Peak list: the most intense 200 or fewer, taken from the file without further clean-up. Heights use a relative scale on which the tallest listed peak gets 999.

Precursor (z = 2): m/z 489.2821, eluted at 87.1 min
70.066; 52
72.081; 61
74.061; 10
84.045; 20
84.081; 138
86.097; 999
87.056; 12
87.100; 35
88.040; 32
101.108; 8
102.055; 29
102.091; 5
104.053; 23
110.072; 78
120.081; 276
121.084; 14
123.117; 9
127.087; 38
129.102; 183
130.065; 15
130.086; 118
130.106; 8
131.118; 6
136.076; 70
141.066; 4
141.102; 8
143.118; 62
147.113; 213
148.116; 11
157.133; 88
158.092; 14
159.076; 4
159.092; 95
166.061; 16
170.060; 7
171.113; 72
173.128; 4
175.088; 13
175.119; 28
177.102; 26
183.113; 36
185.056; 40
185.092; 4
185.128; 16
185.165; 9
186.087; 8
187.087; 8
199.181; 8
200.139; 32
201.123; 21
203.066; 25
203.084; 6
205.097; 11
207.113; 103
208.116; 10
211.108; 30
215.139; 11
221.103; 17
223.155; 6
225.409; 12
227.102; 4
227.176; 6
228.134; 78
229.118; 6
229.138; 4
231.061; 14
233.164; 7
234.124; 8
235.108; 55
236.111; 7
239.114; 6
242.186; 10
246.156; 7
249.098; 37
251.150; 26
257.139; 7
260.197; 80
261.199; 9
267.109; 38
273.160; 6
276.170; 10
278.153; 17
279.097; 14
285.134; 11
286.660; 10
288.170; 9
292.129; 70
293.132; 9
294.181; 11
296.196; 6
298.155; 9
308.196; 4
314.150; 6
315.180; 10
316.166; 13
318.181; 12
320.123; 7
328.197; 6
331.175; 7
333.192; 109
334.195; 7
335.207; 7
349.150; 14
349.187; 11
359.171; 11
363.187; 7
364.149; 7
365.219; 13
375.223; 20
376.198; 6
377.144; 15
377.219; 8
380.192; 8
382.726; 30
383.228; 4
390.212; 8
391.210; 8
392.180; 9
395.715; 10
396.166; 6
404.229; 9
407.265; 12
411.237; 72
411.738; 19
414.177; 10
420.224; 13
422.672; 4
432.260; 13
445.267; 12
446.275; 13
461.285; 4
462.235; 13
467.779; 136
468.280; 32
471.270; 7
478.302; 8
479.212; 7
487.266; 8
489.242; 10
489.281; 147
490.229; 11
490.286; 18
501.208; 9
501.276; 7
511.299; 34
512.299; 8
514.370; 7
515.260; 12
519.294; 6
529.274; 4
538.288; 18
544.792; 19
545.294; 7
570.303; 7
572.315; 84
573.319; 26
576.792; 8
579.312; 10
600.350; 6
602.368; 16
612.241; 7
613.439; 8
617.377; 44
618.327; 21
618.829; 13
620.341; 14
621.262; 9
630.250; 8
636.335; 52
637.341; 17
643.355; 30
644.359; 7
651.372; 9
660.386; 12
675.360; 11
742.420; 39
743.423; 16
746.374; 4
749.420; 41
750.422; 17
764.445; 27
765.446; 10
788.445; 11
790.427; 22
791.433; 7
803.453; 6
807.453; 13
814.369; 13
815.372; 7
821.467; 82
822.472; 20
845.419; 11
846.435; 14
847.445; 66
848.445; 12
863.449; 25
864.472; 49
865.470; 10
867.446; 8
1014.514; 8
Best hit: LGFK[Carbamyl]GVWK
Chance of being right: 85%
PTMs: carbamylation on K4
Formula: C48H72N12O10
Matched intensity: 49%
Cleavages seen: 6 of 7
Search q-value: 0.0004
Observed mass: 976.550 Da
Order not shown by the fragments: K4-G5
Explained peaks: 72.081 -> immonium V | 84.081 -> immonium K-NH3 | 86.097 -> immonium L/I | 87.100 -> immonium L/I+i | 101.108 -> immonium K | 120.081 -> immonium F | 121.084 -> immonium F+i | 129.102 -> y1-H2O | 130.086 -> y1-NH3 | 130.106 -> y1-H2O+i | 143.118 -> a2 | 147.113 -> y1 | 148.116 -> y1+i | 159.092 -> immonium W | 171.113 -> b2 | 177.102 -> internal-GF-CO | 205.097 -> internal-GF | 315.180 -> y2-H2O | 316.166 -> y2-NH3 | 318.181 -> b3 | 328.197 -> internal-K[Carbamyl]GV | 333.192 -> y2 | 334.195 -> y2+i | 376.198 -> internal-GFK[Carbamyl] | 395.715 -> y6-NH3^2 | 404.229 -> y6^2 | 432.260 -> y3 | 471.270 -> b4-H2O | 489.281 -> parent^2 | 529.274 -> b5-NH3 | 643.355 -> y5-NH3 | 644.359 -> y5-NH3+i | 660.386 -> y5 | 790.427 -> y6-NH3 | 791.433 -> y6-NH3+i | 807.453 -> y6 | 847.445 -> y7-NH3 | 848.445 -> y7-NH3+i | 864.472 -> y7 | 865.470 -> y7+i

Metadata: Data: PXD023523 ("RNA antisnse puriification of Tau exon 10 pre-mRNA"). Taxon: Homo sapiens. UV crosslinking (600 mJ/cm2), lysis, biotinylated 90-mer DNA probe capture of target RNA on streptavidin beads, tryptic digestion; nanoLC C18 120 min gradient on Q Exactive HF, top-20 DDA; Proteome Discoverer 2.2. The sample: strain: SH-SY5Y; material: cells; genotype: stably expressing Tau minigene; treatment: Tau minigene pre-mRNA probe pull-down; extract: RNA antisense purification after UV crosslinking. Digestion enzyme: trypsin. Instrument: Q Exactive HF (fragmentation by HCD).